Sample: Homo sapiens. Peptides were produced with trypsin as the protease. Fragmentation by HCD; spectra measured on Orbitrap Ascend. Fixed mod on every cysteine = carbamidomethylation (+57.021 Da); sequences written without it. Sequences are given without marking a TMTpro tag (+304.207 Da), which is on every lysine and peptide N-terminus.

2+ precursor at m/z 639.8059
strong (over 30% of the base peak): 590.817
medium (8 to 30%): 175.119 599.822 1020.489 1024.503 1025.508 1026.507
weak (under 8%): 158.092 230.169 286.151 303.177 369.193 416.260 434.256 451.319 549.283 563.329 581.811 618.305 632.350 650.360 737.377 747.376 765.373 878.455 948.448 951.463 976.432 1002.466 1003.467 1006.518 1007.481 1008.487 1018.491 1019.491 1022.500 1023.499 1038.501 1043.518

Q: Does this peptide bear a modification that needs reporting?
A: Yes, list phosphorylation on S3.

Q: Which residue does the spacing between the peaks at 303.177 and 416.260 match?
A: Delta = 113.083; match: leucine or isoleucine (L/I) (residue mass 113.084).

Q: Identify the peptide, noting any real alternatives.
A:
#1 EDS[Phospho]FLQR (confident, 99%)

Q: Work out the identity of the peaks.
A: p-H3PO4 2+ (590.817), y1 (175.119), b4-H3PO4 (765.373), y5-H3PO4 (632.350), b5-H3PO4 (878.455), b3-H3PO4 (618.305), y4 (563.329), b2 (549.283), y6-H3PO4 (747.376), b6-H3PO4 (1006.518), y2 (303.177), y2-NH3 (286.151), b1 (434.256), y3 (416.260), y1-NH3 (158.092), b5 (976.432)

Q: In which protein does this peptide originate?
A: Epidermal growth factor receptor (EGFR, P00533), residues 1062 to 1068.

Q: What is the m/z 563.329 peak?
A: Identity of m/z 563.329: y4 - the last 4 residues (FLQR), charge 1+.